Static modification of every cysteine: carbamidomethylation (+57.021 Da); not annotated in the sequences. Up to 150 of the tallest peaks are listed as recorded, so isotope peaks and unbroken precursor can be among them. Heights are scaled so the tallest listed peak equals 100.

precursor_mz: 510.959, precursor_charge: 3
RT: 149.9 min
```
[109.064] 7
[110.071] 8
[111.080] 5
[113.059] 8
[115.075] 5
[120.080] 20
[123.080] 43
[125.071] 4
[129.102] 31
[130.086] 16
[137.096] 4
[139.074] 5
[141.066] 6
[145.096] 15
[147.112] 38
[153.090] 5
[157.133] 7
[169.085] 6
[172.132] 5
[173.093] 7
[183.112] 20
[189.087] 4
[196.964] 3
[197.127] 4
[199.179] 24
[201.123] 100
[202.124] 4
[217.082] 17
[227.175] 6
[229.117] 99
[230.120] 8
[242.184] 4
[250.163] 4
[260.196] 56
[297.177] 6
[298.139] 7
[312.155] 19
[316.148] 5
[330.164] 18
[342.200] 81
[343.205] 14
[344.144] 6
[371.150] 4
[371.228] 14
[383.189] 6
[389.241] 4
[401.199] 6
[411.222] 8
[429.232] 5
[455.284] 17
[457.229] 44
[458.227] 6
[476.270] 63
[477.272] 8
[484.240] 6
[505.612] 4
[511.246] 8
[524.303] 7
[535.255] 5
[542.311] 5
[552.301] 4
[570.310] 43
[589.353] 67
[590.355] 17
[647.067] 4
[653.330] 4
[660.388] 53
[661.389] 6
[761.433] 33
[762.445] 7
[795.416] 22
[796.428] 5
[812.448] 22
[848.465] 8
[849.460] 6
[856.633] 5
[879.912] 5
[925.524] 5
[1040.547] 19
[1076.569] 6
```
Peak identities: 147.112 y1; 260.196 y2; 389.241 y3; 476.270 y4; 589.353 y5; 660.388 y6; 761.433 y7; 848.465 y8; 1076.569 y10; 229.117 b2; 342.200 b3; 455.284 b4; 570.310 b5; 129.102 y1-H2O; 130.086 y1-NH3; 242.184 y2-H2O; 371.228 y3-H2O; 552.301 b5-H2O; 201.123 a2; 145.096 internal TA-CO; 173.093 internal TA; 189.087 internal ST; 199.179 internal II-CO; 217.082 internal SE; 227.175 internal II; 298.139 internal DLS-H2O; 312.155 internal LSE-H2O; 316.148 internal DLS; 330.164 internal LSE; 401.199 internal ALSE; 429.232 internal IDLS; 457.229 internal DIID; 202.124 a2 iso1; 230.120 b2 iso1; 343.205 b3 iso1; 477.272 y4 iso1; 590.355 y5 iso1; 661.389 y6 iso1
ID: IDIIDLSTALSELK, probability 0.99
PTMs: none; Chemical formula: C68H119N15O24; Calculated monoisotopic mass: 1529.8552 Da; Share of listed intensity explained: 74%; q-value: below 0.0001; Source protein: SLC25A23S (MEDL_18831, A0A8S3RCR9); Residues: 34-47; Protein's organism: Mytilus edulis

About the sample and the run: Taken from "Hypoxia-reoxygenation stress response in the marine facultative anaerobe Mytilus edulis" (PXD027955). organism=Mytilus edulis. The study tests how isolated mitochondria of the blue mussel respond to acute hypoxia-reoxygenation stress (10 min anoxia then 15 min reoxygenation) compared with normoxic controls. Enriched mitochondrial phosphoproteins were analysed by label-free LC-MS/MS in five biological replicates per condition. Experimental condition: material: digestive gland mitochondria; extract: phosphoprotein enrichment; treatment: normoxic control. The digestion used trypsin. Mass spectrometer used: Q Exactive.